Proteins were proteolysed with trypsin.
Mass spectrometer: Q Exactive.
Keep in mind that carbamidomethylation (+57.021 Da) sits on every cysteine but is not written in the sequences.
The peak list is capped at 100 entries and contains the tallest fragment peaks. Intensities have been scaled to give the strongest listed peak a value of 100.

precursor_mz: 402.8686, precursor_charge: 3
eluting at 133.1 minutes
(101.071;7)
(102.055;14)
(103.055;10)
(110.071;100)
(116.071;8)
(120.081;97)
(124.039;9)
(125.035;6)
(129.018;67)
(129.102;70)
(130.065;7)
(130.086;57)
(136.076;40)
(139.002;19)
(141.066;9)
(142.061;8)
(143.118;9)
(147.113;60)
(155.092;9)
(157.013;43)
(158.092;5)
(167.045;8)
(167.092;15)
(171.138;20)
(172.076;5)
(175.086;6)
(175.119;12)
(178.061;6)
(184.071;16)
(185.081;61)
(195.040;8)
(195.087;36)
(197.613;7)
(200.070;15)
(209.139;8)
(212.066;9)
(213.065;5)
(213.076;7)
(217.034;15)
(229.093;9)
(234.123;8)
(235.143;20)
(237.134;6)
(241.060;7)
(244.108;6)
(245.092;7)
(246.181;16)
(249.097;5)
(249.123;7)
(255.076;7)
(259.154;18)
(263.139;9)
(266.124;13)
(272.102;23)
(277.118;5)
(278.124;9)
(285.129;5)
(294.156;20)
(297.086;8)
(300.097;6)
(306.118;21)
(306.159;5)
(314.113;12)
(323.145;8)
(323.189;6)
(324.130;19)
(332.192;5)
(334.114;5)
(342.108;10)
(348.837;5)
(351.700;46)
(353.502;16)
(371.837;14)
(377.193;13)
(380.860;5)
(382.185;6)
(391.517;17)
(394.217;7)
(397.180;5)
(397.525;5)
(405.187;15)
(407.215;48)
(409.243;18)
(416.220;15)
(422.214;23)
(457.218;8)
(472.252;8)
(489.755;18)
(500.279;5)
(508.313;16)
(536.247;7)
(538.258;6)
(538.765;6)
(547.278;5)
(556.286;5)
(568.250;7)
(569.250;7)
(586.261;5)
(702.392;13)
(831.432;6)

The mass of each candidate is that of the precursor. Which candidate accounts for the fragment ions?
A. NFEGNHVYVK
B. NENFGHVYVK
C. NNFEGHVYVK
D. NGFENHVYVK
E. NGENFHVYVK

C, peptide NNFEGHVYVK. Matched fragment ions of the b and y series: 5 for A, 7 for B, 11 for C, 5 for D and 5 for E.

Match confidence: 0.99
Fragment ions: immonium E at 102.055 | immonium H at 110.071 | immonium F at 120.081 | y1-18 at 129.102 | y1-17 at 130.086 | immonium Y at 136.076 | y1 at 147.113 | b2-17 at 212.066 | b2 at 229.093 | y2 at 246.181 | int GHV at 294.156 | int EGH-18 at 306.118 | y5^2+ at 323.189 | int EGH at 324.130 | y6^2+ at 351.700 | y7-18^2+ at 407.215 | y3 at 409.243 | y7^2+ at 416.220 | int GHVY at 457.218 | y8^2+ at 489.755 | y4 at 508.313 | y9-17^2+ at 538.258 | y9-17^2+ isotope at 538.765 | y6 at 702.392 | y7 at 831.432